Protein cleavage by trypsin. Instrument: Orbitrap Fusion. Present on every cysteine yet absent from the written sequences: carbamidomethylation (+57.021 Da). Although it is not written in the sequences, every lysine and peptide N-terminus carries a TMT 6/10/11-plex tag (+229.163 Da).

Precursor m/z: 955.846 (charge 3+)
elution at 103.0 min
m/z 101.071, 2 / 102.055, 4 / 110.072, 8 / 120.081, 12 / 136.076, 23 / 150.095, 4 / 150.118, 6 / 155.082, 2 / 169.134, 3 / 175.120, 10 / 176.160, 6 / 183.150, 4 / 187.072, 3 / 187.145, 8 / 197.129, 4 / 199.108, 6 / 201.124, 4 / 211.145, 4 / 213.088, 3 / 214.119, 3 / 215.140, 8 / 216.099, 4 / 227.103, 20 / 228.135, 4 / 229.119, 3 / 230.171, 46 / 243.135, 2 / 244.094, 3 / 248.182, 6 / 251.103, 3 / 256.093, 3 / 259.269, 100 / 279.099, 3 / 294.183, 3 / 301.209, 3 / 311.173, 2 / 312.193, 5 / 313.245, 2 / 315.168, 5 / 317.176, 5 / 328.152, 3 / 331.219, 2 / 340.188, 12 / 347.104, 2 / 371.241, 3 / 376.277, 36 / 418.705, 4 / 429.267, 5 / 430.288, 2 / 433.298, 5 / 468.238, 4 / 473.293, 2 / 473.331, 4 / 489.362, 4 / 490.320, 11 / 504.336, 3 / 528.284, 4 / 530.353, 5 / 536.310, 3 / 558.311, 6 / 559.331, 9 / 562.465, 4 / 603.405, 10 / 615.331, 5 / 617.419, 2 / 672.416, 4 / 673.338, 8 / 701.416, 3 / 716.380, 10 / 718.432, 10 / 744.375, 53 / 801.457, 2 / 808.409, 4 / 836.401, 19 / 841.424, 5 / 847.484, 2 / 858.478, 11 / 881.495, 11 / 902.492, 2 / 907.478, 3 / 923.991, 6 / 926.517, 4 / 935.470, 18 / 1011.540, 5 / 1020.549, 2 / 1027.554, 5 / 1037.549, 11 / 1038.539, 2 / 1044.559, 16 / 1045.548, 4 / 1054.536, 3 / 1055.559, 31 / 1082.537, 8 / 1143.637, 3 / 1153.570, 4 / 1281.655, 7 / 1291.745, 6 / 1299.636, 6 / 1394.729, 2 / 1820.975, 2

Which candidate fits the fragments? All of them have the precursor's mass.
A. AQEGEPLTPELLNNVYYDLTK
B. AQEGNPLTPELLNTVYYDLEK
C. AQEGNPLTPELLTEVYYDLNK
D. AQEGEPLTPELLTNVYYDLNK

AQEGEPLTPELLTNVYYDLNK (D).

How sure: 99%
Peak labels: 376.277 = y1, 490.320 = y2, 603.405 = y3, 718.432 = y4, 881.495 = y5, 1044.559 = y6, 1143.637 = y7, 301.209 = b1, 429.267 = b2, 558.311 = b3, 615.331 = b4, 744.375 = b5, 841.424 = b6, 1055.559 = b8, 1281.655 = b10, 1394.729 = b11, 473.293 = y2-NH3, 1037.549 = b8-H2O, 1038.539 = b8-NH3, 716.380 = a5, 294.183 = int. PLT-H2O, 312.193 = int. PLT, 315.168 = int. TNV, 328.152 = int. TPE, 340.188 = int. EPL, 101.071 = immonium Q, 102.055 = immonium E, 136.076 = immonium Y, 230.171 = cleaved tag